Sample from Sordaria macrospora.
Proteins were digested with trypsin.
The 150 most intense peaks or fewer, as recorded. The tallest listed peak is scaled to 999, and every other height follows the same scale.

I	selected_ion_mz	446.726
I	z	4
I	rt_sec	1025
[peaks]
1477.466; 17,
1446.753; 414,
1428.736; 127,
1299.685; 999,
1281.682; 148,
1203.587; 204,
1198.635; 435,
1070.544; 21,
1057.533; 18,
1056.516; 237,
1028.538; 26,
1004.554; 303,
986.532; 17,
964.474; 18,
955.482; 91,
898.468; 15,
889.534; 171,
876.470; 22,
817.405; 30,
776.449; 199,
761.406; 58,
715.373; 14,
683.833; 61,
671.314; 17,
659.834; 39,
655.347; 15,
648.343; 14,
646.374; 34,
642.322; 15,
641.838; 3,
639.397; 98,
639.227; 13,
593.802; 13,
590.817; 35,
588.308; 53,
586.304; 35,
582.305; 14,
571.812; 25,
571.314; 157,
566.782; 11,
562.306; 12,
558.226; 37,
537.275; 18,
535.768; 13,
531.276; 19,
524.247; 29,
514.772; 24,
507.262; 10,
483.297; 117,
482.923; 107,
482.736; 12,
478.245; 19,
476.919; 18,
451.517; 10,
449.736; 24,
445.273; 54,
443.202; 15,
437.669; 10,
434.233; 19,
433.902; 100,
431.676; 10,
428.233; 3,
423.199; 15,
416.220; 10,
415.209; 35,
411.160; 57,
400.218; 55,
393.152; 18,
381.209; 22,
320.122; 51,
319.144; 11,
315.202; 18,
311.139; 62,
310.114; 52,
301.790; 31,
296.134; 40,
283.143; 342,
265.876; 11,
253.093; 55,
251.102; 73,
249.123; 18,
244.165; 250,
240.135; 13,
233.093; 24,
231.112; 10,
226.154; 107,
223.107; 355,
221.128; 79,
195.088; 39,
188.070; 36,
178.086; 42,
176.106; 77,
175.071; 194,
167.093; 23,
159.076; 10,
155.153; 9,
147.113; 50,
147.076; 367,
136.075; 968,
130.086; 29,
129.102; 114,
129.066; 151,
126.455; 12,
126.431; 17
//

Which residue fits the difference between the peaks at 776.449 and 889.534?
Between the peaks lies a gap of 113.085, matching leucine or isoleucine (L/I), for which the residue mass is 113.084.

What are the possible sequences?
{"SSYFTGHDLHRPAAPK": "very strong, 99%"}

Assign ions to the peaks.
- 129.10: y1-H2O
- 130.09: y1-NH3
- 136.08: imm Y
- 147.08: a2
- 147.11: y1
- 159.08: int TG
- 167.09: int GH-CO
- 175.07: b2
- 195.09: int GH
- 221.13: int FT-CO
- 223.11: int SY-CO
- 226.15: y2-H2O
- 231.11: int FT-H2O
- 233.09: int SY-H2O
- 240.14: int PAA
- 244.17: y2
- 249.12: int FT
- 251.10: int SY
- 253.09: int HD
- 283.14: int YF-CO
- 296.13: int TGH
- 310.11: int GHD
- 311.14: int YF
- 315.20: y3
- 320.12: b3-H2O
- 381.21: y10(3+)
- 400.22: y11(3+)
- 411.16: int TGHD
- 423.20: int GHDL
- 433.90: y12(3+)
- 434.23: y12(3+) iso1
- 443.20: int FTGH
- 482.92: y13(3+)
- 483.30: y5
- 537.28: y14(3+)
- 562.31: y10-H2O(2+)
- 571.31: y10(2+)
- 571.81: y10(2+) iso1
- 590.82: y11-H2O(2+)
- 639.40: y6
- 641.84: y12-NH3(2+)
- 715.37: y13-NH3(2+)
- 776.45: y7
- 889.53: y8
- 1004.55: y9
- 1198.64: y11
- 1281.68: y12-H2O
- 1299.69: y12
- 1428.74: y13-H2O
- 1446.75: y13